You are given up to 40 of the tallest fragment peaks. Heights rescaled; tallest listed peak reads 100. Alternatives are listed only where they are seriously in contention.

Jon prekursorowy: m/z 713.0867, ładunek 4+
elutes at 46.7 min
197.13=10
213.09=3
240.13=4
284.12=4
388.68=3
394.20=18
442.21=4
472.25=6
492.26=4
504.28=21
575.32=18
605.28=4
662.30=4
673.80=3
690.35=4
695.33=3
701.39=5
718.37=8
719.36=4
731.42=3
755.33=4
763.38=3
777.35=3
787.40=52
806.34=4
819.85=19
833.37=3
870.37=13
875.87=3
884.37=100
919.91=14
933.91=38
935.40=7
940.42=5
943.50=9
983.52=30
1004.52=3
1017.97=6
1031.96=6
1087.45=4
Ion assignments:
ion	m/z
internal VP	197.13
internal PD	213.09
internal PDA	284.12
b10++	388.68
y7++	394.20
b6	442.21
y9++	492.26
y4	504.28
y5	575.32
b7	605.28
b8	662.30
b17++	673.80
y6	690.35
b18++	755.33
y7	787.40
b19++	819.85
b11	833.37
b20-NH3++	875.87
b20++	884.37
b21++	933.91
y9	983.52
b23++	1031.96
Putative IDs:
#1 RGGGGGYGGGGGGGGREYEEVPVPDAPPYK | 90%
Modifications: none; Monoisotopic mass: 2848.3165 Da; Mass error: +0.4 ppm; Explained intensity: 78%; From protein: Eukaryotic initiation factor 4B (EIF4B, D7FML6); Position in protein: 113-142; Order taken from the database: R1-G6, G12-E17, P22-V23, P27-K30

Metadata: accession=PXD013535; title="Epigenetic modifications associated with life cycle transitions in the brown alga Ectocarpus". Source organism: Ectocarpus siliculosus. Sample details: strain: Ec32; material: histones from isolated nuclei; extract: acid-extracted histones, SDS-PAGE gel band, protease digest. Digestion of the proteins employed trypsin. Fragment spectra were generated by HCD and measured on Q Exactive HF-X.